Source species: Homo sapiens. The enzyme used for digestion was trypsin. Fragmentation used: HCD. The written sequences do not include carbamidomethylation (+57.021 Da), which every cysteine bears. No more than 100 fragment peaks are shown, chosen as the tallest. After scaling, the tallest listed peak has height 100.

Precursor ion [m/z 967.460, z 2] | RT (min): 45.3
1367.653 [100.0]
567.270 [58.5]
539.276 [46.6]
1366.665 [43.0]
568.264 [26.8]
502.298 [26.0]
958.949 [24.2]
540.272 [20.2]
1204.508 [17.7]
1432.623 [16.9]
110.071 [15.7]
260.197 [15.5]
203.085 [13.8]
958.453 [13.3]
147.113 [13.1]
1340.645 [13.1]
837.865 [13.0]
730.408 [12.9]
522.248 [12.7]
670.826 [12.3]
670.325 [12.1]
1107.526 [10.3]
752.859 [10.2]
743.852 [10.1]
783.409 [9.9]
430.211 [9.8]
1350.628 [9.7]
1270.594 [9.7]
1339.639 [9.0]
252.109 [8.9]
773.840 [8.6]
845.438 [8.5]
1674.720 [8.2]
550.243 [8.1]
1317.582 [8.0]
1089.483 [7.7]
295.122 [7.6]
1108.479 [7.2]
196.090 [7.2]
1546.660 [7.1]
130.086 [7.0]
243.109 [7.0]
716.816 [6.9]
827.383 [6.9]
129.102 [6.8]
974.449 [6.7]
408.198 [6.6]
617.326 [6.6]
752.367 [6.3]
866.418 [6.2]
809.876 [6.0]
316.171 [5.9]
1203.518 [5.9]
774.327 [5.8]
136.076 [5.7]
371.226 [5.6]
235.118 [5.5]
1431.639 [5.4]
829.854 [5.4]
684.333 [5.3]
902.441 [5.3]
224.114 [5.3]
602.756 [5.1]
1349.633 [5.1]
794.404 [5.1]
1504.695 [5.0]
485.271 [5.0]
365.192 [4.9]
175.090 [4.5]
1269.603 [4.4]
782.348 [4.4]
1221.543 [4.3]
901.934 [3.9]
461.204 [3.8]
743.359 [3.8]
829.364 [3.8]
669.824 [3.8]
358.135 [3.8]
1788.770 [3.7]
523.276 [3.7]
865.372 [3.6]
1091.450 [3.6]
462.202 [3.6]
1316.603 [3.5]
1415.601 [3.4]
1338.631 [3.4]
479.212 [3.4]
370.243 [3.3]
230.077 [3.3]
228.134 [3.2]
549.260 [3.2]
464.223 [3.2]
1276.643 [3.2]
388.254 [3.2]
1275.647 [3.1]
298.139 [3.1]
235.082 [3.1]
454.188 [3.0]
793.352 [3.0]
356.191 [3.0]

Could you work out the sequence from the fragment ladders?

The precursor at m/z 967.460 with charge 2+ has a neutral mass of 1932.905 Da.

The y series is read from the C-terminus and starts from water plus a proton (19.018):
y1 147.113: +128.095 = K
y2 260.197: +113.084 = L/I
y3 388.254: +128.057 = Q
y4 502.298: +114.044 = N
y5 617.326: +115.028 = D
y6 730.408: +113.082 = L/I
y7 845.438: +115.030 = D
y9 1107.526: +262.088 = a gap, perhaps D + F, or M + M
y10 1270.594: +163.068 = Y
y11 1367.653: +97.059 = P
y12 1504.695: +137.042 = H
MH+ minus the last y ion: 429.22 = an unassigned stretch

b series, N-terminal residue first, counted from a proton (1.007):
b2 203.085: +202.078 = a gap, perhaps A + M, or D + S, or T + T
b3 316.171: +113.086 = L/I
b4 430.211: +114.040 = N
b5 567.270: +137.059 = H
b7 827.383: +260.113 = a gap, perhaps L/I + M(+15.99), or P + Y
b8 974.449: +147.066 = F
b9 1089.483: +115.034 = tentatively D
b10 1204.508: +115.025 = D
b11 1317.582: +113.074 = L/I
b12 1432.623: +115.041 = D
b13 1546.660: +114.037 = N
b14 1674.720: +128.060 = Q
What is left from the last b ion to MH+ less water: 241.18 = a gap, perhaps K + L/I

Result: [gap 202.078]LNHPYF[gap 115.034]DLDNQLK, incomplete where a mass is shown. L is written for L/I.

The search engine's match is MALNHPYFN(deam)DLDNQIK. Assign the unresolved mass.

202.078 = MA (calculated 202.078)
115.034 = N(deam) (calculated 115.027)
Calculated mass 1932.904 Da; observed 1932.905 Da.

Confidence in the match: 99%
Peak assignments:
1367.653: y11
567.270: b5
539.276: a5
502.298: y4
958.949: parent-NH3++
1204.508: b10
1432.623: b12
110.071: immonium H
260.197: y2
203.085: b2
958.453: parent-H2O++
147.113: y1
837.865: b14++
730.408: y6
1107.526: y9
752.859: y12++
743.852: y12-H2O++
430.211: b4
1350.628: y11-NH3
1270.594: y10
252.109: int. NH
773.840: b13++
845.438: y7
1674.720: b14
550.243: b5-NH3
1317.582: b11
1089.483: b9
1546.660: b13
130.086: y1-NH3
243.109: int. NQ
716.816: b12++
827.383: b7
129.102: y1-H2O
974.449: b8
617.326: y5
866.418: y14++
809.876: y13++
316.171: b3
136.076: immonium Y
371.226: y3-NH3
235.118: int. HP
684.333: y11++
902.441: y15++ isotope
224.114: int. NH-CO
602.756: b10++
1349.633: y11-H2O
1504.695: y12
485.271: y4-NH3
365.192: int. LNH
175.090: a2
901.934: y15++
358.135: int. DNQ
1415.601: b12-NH3
479.212: b8-NH3++
370.243: y3-H2O
230.077: int. DN
228.134: int. LN
549.260: b5-H2O
388.254: y3
356.191: int. NQI